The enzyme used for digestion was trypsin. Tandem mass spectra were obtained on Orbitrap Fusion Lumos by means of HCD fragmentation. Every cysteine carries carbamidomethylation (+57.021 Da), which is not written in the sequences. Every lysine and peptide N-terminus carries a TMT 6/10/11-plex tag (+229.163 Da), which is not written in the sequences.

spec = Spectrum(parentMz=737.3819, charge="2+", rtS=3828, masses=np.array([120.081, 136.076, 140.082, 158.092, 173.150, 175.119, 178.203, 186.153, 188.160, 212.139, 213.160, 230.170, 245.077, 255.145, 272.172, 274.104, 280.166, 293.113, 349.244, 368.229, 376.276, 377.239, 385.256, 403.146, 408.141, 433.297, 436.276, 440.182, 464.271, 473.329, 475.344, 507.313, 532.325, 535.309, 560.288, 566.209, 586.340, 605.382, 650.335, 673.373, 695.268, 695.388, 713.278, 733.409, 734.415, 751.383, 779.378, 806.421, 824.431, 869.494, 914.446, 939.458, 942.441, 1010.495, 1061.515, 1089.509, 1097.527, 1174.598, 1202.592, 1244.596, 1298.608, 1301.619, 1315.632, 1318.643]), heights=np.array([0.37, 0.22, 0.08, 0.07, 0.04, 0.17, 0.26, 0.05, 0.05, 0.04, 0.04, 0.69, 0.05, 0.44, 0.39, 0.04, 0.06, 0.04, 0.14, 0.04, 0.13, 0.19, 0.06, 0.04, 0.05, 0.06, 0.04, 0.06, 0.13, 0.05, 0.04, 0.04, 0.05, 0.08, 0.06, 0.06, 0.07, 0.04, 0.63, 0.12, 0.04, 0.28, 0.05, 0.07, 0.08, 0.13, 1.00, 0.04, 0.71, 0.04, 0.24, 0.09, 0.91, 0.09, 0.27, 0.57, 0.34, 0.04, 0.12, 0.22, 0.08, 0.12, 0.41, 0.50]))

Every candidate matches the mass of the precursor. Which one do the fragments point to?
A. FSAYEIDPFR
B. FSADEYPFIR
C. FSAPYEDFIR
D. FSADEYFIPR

Choice D (FSADEYFIPR).

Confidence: confident, 99%
Fragment assignments: 779.378 -> b5; 942.441 -> b6; 824.431 -> y6; 230.170 -> intact tag; 650.335 -> b4; 1089.509 -> b7; 255.145 -> y2-17; 272.172 -> y2; 120.081 -> immonium F; 1097.527 -> y9; 695.388 -> y5; 1061.515 -> a7; 914.446 -> a6; 136.076 -> immonium Y; 377.239 -> b1; 175.119 -> y1; 349.244 -> a1; 751.383 -> a5; 464.271 -> b2; 1202.592 -> b8; 1010.495 -> y8; 939.458 -> y7; 535.309 -> b3; 158.092 -> y1-17; 440.182 -> internal-EYF; 385.256 -> y3; 532.325 -> y4; 245.077 -> internal-DE; 408.141 -> internal-DEY; 274.104 -> internal-SAD; 1174.598 -> a8; 507.313 -> a3; 293.113 -> internal-EY; 368.229 -> y3-17; 806.421 -> y6-18; 403.146 -> internal-SADE; 436.276 -> a2